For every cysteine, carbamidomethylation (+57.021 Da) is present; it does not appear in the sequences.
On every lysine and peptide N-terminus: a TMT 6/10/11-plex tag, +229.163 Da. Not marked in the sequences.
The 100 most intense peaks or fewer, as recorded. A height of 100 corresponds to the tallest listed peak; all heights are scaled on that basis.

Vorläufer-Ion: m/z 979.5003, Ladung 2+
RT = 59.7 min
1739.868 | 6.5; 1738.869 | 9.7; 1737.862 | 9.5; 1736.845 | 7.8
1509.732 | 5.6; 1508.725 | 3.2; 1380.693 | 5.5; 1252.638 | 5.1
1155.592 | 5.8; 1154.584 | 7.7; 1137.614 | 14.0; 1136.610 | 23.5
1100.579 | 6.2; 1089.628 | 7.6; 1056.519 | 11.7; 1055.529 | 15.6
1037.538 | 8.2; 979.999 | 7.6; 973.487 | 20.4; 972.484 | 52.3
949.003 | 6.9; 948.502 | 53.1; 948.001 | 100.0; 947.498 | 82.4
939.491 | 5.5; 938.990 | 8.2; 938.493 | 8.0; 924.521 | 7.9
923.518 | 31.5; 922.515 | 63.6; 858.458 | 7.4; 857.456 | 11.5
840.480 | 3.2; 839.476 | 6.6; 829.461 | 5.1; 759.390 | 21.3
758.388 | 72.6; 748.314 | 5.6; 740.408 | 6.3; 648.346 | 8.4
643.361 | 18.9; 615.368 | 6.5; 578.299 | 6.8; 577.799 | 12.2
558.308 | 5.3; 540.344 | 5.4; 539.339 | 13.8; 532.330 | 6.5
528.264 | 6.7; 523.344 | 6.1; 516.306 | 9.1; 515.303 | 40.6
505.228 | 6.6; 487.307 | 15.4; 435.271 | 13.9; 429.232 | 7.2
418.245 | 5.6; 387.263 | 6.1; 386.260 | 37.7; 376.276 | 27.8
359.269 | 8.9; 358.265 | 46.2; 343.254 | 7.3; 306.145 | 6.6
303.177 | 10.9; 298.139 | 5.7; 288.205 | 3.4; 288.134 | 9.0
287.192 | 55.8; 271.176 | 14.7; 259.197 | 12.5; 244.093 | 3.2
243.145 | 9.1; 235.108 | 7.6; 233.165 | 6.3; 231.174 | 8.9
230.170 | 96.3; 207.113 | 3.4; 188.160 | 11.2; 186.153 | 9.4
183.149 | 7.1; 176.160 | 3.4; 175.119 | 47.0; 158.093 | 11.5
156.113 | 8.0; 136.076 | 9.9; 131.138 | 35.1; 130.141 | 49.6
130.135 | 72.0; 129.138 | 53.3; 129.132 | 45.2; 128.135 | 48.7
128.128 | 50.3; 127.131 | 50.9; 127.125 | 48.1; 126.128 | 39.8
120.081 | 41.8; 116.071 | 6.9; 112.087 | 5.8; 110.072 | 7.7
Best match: GVEQDVDM[+15.9949]VFASFIR (prob. 0.99)
Formula: C84[13C]4H137N20[15N]O27S
Precursor mass error: +2.2 ppm
Intensity explained: 83%
Bond coverage: 12 of 14
From protein: Pyruvate kinase PKM (Pkm, P52480)
Protein positions: 232-246
Precursor neutral mass: 1956.986 Da
Specificity: one end was not made by the enzyme
Assigned peaks: 175.119: y1; 288.205: y2; 435.271: y3; 740.408: y6; 839.476: y7; 287.192: b1; 386.260: b2; 515.303: b3; 643.361: b4; 758.388: b5; 857.456: b6; 972.484: b7; 158.093: y1-NH3; 271.176: y2-NH3; 418.245: y3-NH3; 922.515: y8-CH4SO; 1037.538: y9-CH4SO; 1136.610: y10-CH4SO; 1154.584: b9-CH4SO; 259.197: a1; 358.265: a2; 487.307: a3; 615.368: a4; 829.461: a6; 947.498: p-CH4SO²⁺; 207.113: internal-SF-CO; 235.108: internal-SF; 244.093: internal-QD; 288.134: internal-FAS-H2O; 306.145: internal-FAS; 112.087: immonium R-NH3; 120.081: immonium F; 230.170: cleaved tag; 126.128: reporter ion; 127.125: reporter ion; 127.131: reporter ion; 128.128: reporter ion; 128.135: reporter ion; 129.132: reporter ion; 129.138: reporter ion; 130.135: reporter ion; 130.141: reporter ion; 131.138: reporter ion; 231.174: cleaved tag 13C; 359.269: a2 13C; 387.263: b2 13C; 516.306: b3 13C; 759.390: b5 13C; 840.480: y7 13C; 858.458: b6 13C; 923.518: y8-CH4SO 13C; 924.521: y8-CH4SO 13C2; 948.001: p-CH4SO²⁺ 13C; 948.502: p-CH4SO²⁺ 13C2; 949.003: p-CH4SO²⁺ 13C3; 973.487: b7 13C; 1137.614: y10-CH4SO 13C; 1155.592: b9-CH4SO 13C

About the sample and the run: The sample originates from Mus musculus. Conditions of this sample: strain: C57BL/6 background; material: tibialis anterior muscle; health: mixed: healthy and Duchenne muscular dystrophy models; time: 80 weeks of age; multiplexed genotypes: wild type, mdx, mdx52 (3 mice each); fraction: IEF fraction 18. Proteins were proteolysed with trypsin. Instrument: Q Exactive, HCD.